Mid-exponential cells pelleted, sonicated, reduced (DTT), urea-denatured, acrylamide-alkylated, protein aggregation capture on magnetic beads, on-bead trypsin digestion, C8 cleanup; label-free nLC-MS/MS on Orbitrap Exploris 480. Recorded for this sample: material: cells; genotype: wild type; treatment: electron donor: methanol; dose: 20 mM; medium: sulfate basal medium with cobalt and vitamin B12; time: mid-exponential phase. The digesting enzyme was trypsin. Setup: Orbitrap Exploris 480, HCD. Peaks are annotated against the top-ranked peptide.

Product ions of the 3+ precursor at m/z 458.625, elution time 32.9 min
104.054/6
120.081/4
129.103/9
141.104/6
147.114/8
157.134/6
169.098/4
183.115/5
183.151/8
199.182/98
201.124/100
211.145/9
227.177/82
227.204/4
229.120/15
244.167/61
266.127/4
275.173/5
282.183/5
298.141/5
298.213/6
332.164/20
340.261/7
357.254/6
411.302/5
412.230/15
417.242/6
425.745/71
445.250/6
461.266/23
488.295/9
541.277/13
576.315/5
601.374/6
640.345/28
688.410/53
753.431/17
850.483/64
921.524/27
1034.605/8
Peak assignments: 199.182 is a2, 227.177 is b2, 425.745 is y7(2+), 850.483 is y7, 640.345 is y5, 921.524 is y8, 461.266 is y8(2+), 753.431 is y6, 412.230 is y3, 541.277 is y4, 211.145 is int(PL), 129.103 is y1-18, 183.151 is int(PL-28), 147.114 is y1, 1034.605 is y9, 340.261 is b3, 141.104 is int(AP-28), 298.213 is int(LLA), 576.315 is int(PLVEH), 275.173 is y2, 411.302 is int(LLLA), 282.183 is int(LAP), 169.098 is int(AP), 266.127 is int(HQ)
Top candidate: LLLLAPLVEHQK
Posterior probability: 99%
PTMs: none
Chemical formula: C65H112N16O16
Theoretical neutral mass: 1372.8442 Da
Share of listed intensity explained: 63%
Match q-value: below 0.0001
Observed mass: 1372.853 Da
Probable co-eluting peptide: DLSLMIPK, charge 2, m/z 458.77; its peaks: 229.120 is b2, 244.167 is y2, 357.254 is y3, 488.295 is y4, 601.374 is y5, 688.410 is y6